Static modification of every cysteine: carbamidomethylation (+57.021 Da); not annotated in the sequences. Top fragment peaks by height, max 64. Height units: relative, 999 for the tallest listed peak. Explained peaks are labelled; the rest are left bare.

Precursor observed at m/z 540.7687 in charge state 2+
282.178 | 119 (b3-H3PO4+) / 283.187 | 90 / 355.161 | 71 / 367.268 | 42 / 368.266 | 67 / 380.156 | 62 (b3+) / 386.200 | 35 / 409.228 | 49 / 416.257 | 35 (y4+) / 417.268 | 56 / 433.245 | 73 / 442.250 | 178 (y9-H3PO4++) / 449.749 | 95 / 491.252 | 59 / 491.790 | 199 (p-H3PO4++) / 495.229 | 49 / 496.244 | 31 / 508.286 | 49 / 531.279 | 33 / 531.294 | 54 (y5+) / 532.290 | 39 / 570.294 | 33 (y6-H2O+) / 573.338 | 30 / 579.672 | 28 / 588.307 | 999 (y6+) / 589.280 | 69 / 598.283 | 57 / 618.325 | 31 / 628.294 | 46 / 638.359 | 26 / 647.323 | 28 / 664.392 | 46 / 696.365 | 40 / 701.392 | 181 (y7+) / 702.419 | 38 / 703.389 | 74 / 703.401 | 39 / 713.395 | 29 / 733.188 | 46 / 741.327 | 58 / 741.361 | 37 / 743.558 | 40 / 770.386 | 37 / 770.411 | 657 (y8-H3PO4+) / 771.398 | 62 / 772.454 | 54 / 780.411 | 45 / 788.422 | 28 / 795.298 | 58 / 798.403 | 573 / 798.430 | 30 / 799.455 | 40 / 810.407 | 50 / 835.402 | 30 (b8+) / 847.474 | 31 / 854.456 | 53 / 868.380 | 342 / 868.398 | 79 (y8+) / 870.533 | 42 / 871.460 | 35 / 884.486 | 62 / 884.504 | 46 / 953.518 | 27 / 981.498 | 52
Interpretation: VLS(+79.97)IGDGIAR
Match confidence: 0.99
Matched intensity: 45%
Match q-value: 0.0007
Protein: ATP synthase F(1) complex subunit alpha, mitochondrial (ATP5F1A, P25705)
Taxon: Homo sapiens

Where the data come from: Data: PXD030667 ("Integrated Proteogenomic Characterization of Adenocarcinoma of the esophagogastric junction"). Sample from Homo sapiens. Proteogenomic study of adenocarcinoma of the esophagogastric junction (AEG), profiling the proteome and phosphoproteome of tumor tissues and paired normal adjacent tissues from 103 untreated patients. Tumor versus normal differences and proteomic subtypes of tumors were examined. Proteins were proteolysed with trypsin. Instrument of acquisition: autoflex.